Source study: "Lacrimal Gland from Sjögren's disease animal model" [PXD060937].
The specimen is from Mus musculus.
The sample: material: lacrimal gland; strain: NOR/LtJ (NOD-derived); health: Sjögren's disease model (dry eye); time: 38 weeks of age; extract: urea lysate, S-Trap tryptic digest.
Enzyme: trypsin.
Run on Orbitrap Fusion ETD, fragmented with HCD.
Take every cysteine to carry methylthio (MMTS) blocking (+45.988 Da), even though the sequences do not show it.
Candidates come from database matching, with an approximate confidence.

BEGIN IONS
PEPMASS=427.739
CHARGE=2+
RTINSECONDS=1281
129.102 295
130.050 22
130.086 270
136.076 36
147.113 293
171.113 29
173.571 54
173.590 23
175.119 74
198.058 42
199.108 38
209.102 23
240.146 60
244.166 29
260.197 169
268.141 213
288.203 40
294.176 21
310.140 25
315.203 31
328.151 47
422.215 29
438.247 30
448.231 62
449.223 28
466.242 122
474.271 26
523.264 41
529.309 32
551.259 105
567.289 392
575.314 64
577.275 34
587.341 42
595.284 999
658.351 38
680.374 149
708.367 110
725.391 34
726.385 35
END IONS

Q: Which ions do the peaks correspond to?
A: y(1) +K at 147.113, y(2) +I at 260.197, y(5) +PTE at 587.341, y(5)++ at 294.176, b(2) +(pyro)-QR at 268.141, b(4) +PT at 466.242, b(5) +E at 595.284, b(6) +I at 708.367, y(1)-H2O at 129.102, y(1)-NH3 at 130.086, b(4)-H2O at 448.231, b(5)-H2O at 577.275, a(2) at 240.146, a(4) at 438.247, a(5) at 567.289, a(6) at 680.374, PT-CO internal at 171.113, PT internal at 199.108, PTE-H2O internal at 310.140, PTE internal at 328.151

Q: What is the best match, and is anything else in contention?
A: (pyro)-QRPTEIK - very high

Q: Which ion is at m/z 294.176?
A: m/z 294.176 = y(5)++; the last 5 residues (PTEIK), charge 2+.

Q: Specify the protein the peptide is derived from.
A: Keratin, type I cytoskeletal 14 (Krt14, Q61781), residues 160 to 166; it is shared, with other genes numbering 2.

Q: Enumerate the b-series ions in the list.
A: b2, b4, b5 and b6.